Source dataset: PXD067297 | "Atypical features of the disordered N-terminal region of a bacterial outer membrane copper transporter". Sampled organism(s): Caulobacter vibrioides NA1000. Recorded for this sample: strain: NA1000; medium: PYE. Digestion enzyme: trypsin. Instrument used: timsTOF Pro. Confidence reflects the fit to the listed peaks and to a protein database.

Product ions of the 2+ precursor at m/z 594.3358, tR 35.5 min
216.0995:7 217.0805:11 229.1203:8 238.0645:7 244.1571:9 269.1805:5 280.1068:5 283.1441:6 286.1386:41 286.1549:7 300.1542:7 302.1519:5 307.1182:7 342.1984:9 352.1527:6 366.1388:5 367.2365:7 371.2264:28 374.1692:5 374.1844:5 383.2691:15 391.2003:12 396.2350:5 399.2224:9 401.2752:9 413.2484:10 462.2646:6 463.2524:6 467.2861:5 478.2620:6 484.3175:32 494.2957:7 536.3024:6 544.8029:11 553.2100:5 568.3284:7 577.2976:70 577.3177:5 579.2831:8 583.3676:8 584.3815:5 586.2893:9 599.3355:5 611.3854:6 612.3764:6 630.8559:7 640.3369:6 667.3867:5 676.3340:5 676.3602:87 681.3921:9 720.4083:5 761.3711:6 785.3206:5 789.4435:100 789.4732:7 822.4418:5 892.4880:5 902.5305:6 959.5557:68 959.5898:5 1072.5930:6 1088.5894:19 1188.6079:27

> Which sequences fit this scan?
VEGLLVSVSER (near certain, 99%)

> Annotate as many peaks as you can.
391.20 is y3 +SER | 577.30 is y5 +SV | 676.36 is y6 +V | 789.44 is y7 +L | 902.53 is y8 +L | 959.56 is y9 +G | 1088.59 is y10 +E | 544.80 is y10++ | 229.12 is b2 +VE | 286.14 is b3 +G | 399.22 is b4 +L | 611.39 is b6 +LV | 286.15 is y2-H2O | 374.17 is y3-NH3 | 494.30 is b5-H2O | 371.23 is a4 | 217.08 is internal-SE | 300.15 is internal-EGL | 383.27 is internal-GLLV

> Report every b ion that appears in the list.
b2, b3, b4 and b6.

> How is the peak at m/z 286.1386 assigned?
The ion at m/z 286.1386 is b3, corresponding to the first 3 residues (VEG), charge 1+.